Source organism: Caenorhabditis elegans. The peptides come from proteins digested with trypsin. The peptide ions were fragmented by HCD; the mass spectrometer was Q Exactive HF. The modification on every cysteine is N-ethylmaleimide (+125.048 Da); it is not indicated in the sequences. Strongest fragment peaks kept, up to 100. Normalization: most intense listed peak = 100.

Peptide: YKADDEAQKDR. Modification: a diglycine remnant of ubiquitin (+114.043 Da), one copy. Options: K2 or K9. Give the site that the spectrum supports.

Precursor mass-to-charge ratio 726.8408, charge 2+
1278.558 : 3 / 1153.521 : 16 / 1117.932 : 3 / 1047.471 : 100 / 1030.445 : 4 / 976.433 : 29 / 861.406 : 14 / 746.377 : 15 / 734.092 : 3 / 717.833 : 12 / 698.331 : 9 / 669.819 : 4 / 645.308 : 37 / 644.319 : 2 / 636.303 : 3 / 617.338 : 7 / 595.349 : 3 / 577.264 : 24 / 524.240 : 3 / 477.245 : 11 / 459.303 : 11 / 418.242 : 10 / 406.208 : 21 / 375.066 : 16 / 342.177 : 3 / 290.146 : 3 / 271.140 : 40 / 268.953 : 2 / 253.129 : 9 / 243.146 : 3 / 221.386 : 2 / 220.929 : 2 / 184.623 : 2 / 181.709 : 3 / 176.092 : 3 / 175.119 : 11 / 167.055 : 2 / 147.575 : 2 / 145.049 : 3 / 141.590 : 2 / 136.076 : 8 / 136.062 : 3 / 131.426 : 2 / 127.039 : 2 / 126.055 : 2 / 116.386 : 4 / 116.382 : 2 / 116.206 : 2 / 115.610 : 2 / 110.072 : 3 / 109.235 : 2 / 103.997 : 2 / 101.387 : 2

Checked against b2+ at 406.208, y8+ at 976.433 and y9+ at 1047.471: K2 fits, no fit for K9. The peptide is YK(gg)ADDEAQKDR, with the modification on K2.

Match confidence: confident, 99%
Annotated peaks: 175.119 is y1+; 290.146 is y2+; 418.242 is y3+; 617.338 is y5+; 746.377 is y6+; 861.406 is y7+; 976.433 is y8+; 1047.471 is y9+; 524.240 is y9++; 645.308 is y10++; 406.208 is b2+; 477.245 is b3+; 1278.558 is b10+; 1030.445 is y9-NH3+; 636.303 is y10-H2O++; 717.833 is precursor-H2O++; 136.076 is immonium Y